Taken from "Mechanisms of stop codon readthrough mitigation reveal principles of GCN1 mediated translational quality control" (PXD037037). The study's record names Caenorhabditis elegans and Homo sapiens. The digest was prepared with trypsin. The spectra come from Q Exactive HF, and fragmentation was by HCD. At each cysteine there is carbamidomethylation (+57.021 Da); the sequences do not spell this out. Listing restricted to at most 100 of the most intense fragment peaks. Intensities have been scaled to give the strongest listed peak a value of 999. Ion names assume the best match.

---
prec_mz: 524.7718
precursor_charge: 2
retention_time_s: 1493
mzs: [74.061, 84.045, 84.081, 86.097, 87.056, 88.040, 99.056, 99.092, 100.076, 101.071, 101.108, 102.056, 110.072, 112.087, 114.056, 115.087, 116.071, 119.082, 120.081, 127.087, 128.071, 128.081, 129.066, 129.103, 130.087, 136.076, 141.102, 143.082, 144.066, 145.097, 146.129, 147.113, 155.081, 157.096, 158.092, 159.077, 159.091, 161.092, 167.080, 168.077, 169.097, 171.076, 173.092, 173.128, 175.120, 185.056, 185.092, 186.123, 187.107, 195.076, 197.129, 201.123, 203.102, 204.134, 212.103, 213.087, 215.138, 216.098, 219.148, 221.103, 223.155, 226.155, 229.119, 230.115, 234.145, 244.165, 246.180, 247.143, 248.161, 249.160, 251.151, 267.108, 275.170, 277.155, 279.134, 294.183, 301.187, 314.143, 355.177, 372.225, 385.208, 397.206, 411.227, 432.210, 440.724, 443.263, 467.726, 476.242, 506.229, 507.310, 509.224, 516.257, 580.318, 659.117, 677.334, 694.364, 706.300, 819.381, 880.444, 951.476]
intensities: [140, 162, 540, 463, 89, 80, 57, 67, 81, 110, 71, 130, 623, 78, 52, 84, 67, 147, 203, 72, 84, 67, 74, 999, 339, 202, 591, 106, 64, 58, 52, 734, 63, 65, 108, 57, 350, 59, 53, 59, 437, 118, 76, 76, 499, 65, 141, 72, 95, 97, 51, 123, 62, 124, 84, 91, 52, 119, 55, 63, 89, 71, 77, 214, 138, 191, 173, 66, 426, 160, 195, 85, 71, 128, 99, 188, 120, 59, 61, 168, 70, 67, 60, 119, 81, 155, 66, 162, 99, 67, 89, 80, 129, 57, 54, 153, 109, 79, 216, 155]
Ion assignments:
147.113  y1
244.165  y2
301.187  y3
372.225  y4
443.263  y5
580.318  y6
694.364  y7
880.444  y8
440.724  y8²⁺
951.476  y9
476.242  y9²⁺
169.097  b2
355.177  b3
129.103  y1-H2O
130.087  y1-NH3
226.155  y2-H2O
677.334  y7-NH3
432.210  y8-NH3²⁺
467.726  y9-NH3²⁺
141.102  a2
516.257  prec-NH3²⁺
509.224  int. AWNH
84.081  imm K-NH3
87.056  imm N
101.108  imm K
110.072  imm H
159.091  imm W
Assignment: PAWNHAAGPK, 99%
Monoisotopic mass: 1047.5250 Da
Mass error: +3.8 ppm
Intensity explained: 46%
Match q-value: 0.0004
Source protein: Probable mitochondrial pyruvate carrier 2 (mpc-2, O01578)
Position in protein: 29-38
Protein's organism: Caenorhabditis elegans
Observed mass: 1047.529 Da
Order not fixed by the main ion series: none